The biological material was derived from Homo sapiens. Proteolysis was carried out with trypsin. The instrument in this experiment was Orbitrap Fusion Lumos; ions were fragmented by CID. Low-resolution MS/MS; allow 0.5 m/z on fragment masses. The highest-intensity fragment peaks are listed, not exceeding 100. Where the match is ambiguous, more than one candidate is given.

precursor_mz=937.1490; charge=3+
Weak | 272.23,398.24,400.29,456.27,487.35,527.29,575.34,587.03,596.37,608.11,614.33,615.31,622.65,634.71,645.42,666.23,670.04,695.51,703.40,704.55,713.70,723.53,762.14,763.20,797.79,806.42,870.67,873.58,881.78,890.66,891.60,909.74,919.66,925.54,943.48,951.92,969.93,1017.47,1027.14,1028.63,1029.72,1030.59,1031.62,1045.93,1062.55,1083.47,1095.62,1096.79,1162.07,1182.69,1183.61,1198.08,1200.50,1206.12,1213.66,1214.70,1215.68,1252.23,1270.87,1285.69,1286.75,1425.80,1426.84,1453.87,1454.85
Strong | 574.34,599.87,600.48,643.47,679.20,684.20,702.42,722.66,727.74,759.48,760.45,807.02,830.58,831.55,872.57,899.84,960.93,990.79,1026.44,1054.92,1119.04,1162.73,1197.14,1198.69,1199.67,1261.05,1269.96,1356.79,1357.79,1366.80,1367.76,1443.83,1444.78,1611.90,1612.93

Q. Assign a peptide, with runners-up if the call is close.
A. [Acetyl]-ASGSAGK[TMT6plex]PTGEAASPAPASAIGGASSQPR, 99%

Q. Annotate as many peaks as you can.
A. 830.58 -> b7, 684.20 -> y15^2, 759.48 -> y8, 1198.69 -> y13, 1366.80 -> y15, 1356.79 -> b13, 1443.83 -> b14, 727.74 -> y16^2, 722.66 -> b14^2, 1357.79 -> b13 isotope, 1444.78 -> b14 isotope, 831.55 -> b7 isotope, 1119.04 -> b24^2, 1269.96 -> b27^2, 1199.67 -> y13 isotope, 574.34 -> y5, 1026.44 -> b21^2, 679.20 -> b13^2, 599.87 -> y13^2, 702.42 -> y7, 1612.93 -> b16 isotope, 990.79 -> y22^2, 1054.92 -> b22^2, 1611.90 -> b16, 760.45 -> y8 isotope, 899.84 -> y28^3, 872.57 -> y9, 643.47 -> b12^2, 1214.70 -> b11, 806.42 -> b16^2, 487.35 -> y4, 1030.59 -> y11, 873.58 -> y9 isotope, 703.40 -> y7 isotope, 969.93 -> b20^2, 1285.69 -> b12, 890.66 -> b18^2, 1453.87 -> y16, 1028.63 -> b9, 1215.68 -> b11 isotope, 400.29 -> y3, 762.14 -> b15-18^2, 1286.75 -> b12 isotope, 608.11 -> b11^2, 1083.47 -> b23^2, 881.78 -> b18-18^2, 645.42 -> y6, 272.23 -> y2, 1031.62 -> y11 isotope, 575.34 -> y5 isotope, 943.48 -> y10, 870.67 -> y27^3, 398.24 -> b5-18, 1162.07 -> b25^2, 1425.80 -> b14-18, 1029.72 -> b9 isotope, 1426.84 -> b14-18 isotope

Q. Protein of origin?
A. Talin rod domain-containing protein 1 (TLNRD1, Q9H1K6), residues 2 to 30.